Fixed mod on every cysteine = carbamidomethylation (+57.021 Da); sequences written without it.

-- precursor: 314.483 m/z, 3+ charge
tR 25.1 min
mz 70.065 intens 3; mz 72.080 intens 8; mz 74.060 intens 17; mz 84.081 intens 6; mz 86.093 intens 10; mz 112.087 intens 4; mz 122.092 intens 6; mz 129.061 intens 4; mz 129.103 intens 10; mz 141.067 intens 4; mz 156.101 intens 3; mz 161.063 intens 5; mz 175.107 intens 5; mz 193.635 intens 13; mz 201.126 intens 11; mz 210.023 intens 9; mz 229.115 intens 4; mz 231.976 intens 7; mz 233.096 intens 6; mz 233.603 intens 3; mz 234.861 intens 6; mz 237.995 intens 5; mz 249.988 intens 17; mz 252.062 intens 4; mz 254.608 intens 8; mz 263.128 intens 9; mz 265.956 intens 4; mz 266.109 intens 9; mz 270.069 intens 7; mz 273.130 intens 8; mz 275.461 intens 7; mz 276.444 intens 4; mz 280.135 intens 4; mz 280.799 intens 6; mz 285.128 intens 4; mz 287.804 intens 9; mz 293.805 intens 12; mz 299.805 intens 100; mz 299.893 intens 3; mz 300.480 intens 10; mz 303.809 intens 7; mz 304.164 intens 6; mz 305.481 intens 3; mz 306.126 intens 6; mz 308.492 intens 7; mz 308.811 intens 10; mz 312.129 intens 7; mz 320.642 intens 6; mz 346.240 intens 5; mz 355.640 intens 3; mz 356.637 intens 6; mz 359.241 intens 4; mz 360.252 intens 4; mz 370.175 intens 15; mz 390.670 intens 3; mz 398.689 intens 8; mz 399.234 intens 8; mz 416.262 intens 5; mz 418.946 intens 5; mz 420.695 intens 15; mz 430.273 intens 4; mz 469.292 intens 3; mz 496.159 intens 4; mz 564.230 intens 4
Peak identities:
- y3 +AIR, 359.241
- y4 +G, 416.262
- y6^2 +D[Cation:Ca]A, 320.642
- y7^2 +V, 370.175
- y8^2 +T, 420.695
- y4-NH3, 399.234
- y6-NH3^2, 312.129
- a1, 74.060
- a2, 175.107
- precursor-NH3^3, 308.811
- imm V, 72.080
- imm R-NH3, 112.087
Top hit: TTVDAGAIR plus a calcium ion in place of two protons (+37.947 Da), site not determined
How sure: low
Also possible: n/a
Precursor neutral mass: 940.427 Da

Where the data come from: Sampled organism(s): Haloferax mediterranei ATCC 33500. Sample conditions: strain: R-4 (ATCC 33500); material: membrane fraction (detergent micelles); genotype: wild type; treatment: anaerobic with 50 mM nitrate (denitrifying); time: 6 days anaerobic incubation; medium: 20% salt water with 0.5% yeast extract; extract: Triton X-100 solubilised membrane proteins; method: reversed-phase peptide LC, positive ESI QTOF, Auto MS/MS. Peptides were produced with trypsin as the protease. Acquired with CID fragmentation.